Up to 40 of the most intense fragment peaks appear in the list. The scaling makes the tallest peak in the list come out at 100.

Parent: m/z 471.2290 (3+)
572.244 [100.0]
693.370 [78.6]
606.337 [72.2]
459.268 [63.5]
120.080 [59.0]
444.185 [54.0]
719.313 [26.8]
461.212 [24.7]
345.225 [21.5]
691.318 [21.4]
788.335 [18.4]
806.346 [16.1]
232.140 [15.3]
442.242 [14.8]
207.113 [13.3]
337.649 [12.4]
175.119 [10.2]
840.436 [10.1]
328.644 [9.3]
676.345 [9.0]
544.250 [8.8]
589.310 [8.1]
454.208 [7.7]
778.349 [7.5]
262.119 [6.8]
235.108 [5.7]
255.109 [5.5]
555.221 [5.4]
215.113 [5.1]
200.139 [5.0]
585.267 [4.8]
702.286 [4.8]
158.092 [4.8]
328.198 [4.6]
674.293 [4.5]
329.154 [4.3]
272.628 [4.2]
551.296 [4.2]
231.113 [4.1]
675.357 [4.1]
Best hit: DRGDQFSFNLGR (prob. 0.99)
PTMs: none; Formula: C60H90N20O20; Monoisotopic mass: 1410.6640 Da; Intensity explained: 89%; Bond coverage: 9 of 11; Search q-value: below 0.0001; Protein: peptidylprolyl isomerase (fkb-6, O45418); Protein positions: 55-66; Measured neutral mass: 1410.665 Da; Residues the ladder does not order: D1-G3
Peak assignments: 120.080 -> imm. F, 158.092 -> y1-17, 175.119 -> y1, 207.113 -> int. FS-28, 215.113 -> y2-17, 232.140 -> y2, 235.108 -> int. FS, 255.109 -> b2-17, 262.119 -> int. FN, 328.198 -> y3-17, 329.154 -> b3, 345.225 -> y3, 442.242 -> y4-17, 444.185 -> b4, 459.268 -> y4, 544.250 -> a5, 555.221 -> b5-17, 572.244 -> b5, 589.310 -> y5-17, 606.337 -> y5, 675.357 -> y6-18, 676.345 -> y6-17, 691.318 -> a6, 693.370 -> y6, 702.286 -> b6-17, 719.313 -> b6, 778.349 -> a7, 788.335 -> b7-18, 806.346 -> b7, 840.436 -> y7

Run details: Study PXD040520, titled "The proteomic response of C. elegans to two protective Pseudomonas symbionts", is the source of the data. The material is from Caenorhabditis elegans. Experimental condition: material: whole body; genotype: wild type; treatment: Escherichia coli OP50 (control); time: 12 h post L4 (young adult); medium: peptone-free medium plates. Protease: trypsin. For these measurements the instrument was Orbitrap Fusion Lumos and fragmentation was done by HCD.